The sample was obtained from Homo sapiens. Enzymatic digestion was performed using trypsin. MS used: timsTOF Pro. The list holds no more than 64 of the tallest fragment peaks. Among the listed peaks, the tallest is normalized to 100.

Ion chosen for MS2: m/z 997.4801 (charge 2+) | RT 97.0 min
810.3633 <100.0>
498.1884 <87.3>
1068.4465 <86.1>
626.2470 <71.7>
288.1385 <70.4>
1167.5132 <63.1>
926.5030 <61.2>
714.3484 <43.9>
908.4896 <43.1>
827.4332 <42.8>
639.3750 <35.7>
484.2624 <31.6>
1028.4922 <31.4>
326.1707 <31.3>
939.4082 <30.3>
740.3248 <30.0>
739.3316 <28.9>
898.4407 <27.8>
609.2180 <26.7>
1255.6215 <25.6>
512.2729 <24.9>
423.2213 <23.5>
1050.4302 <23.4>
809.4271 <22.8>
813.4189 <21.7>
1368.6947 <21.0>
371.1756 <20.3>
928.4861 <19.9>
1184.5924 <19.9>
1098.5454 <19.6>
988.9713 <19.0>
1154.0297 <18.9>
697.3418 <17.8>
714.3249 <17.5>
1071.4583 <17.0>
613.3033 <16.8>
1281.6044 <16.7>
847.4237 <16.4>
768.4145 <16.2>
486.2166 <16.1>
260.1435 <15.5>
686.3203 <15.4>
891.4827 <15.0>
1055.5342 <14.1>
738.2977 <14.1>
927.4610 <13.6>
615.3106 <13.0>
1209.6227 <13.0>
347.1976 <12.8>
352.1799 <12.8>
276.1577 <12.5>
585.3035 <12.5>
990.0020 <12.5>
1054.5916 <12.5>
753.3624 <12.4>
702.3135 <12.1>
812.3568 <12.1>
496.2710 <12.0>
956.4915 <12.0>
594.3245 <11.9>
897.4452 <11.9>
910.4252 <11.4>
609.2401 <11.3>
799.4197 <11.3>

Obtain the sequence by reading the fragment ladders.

Converting the precursor at m/z 997.4801 (2+) to neutral mass gives 1992.946 Da.

The y-ion series, read from the C-terminus, with a start of 19.018 (water plus a proton):
y2 276.1577: +257.1399 = a gap that fits E + K, or R + T (order open)
y3 347.1976: +71.0399 = A
y4 498.1884: +150.9908 = C(+47.98)
y5 626.2470: +128.0586 = Q
y6 739.3316: +113.0846 = L/I
y7 810.3633: +71.0317 = A
y8 939.4082: +129.0449 = E
y9 1068.4465: +129.0383 = E
y10 1167.5132: +99.0667 = V
From: last y ion; to: whole peptide (MH+); difference: 826.44 = residues left unassigned

b series, read from the N-terminus, starting from a proton (1.007):
b2 288.1385: +287.1312 = a gap that fits C(+71.04) + L/I, or M + R, or T + W (order open)
b4 484.2624: +196.1239 = a gap that fits P + V (order open)
b5 613.3033: +129.0409 = E
b6 714.3484: +101.0451 = T
b7 827.4332: +113.0848 = L/I
b8 926.5030: +99.0698 = V
b9 1055.5342: +129.0312 = E
b10 1184.5924: +129.0582 = E
b11 1255.6215: +71.0291 = A
b12 1368.6947: +113.0732 = L/I

The steps fix <287.1312><196.1239>ETLVEEALQC[Trioxidation]A<257.1399>, where a mass stands for residues that they leave open. L stands for leucine or isoleucine, which have the same mass.

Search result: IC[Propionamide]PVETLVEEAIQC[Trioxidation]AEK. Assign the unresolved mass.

IC[Propionamide] weighs 287.130, for the gap of 287.1312.
PV weighs 196.121, for the gap of 196.1239.
EK weighs 257.138, for the gap of 257.1399.
Whole peptide: calculated 1992.938 Da, measured 1992.946.

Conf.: 0.85
Fragment matches:
| m/z | ion |
|---|---|
| 260.1435 | a2 |
| 276.1577 | y2 |
| 288.1385 | b2 |
| 326.1707 | int PVE |
| 347.1976 | y3 |
| 371.1756 | int C[Propionamide]PV |
| 484.2624 | b4 |
| 498.1884 | y4 |
| 585.3035 | a5 |
| 609.2180 | y5-NH3 |
| 613.3033 | b5 |
| 626.2470 | y5 |
| 639.3750 | int PVETLV |
| 714.3484 | b6 |
| 739.3316 | y6 |
| 809.4271 | b7-H2O |
| 810.3633 | y7 |
| 827.4332 | b7 |
| 908.4896 | b8-H2O |
| 926.5030 | b8 |
| 939.4082 | y8 |
| 988.9713 | prec-NH3++ |
| 1050.4302 | y9-H2O |
| 1055.5342 | b9 |
| 1068.4465 | y9 |
| 1167.5132 | y10 |
| 1184.5924 | b10 |
| 1255.6215 | b11 |
| 1368.6947 | b12 |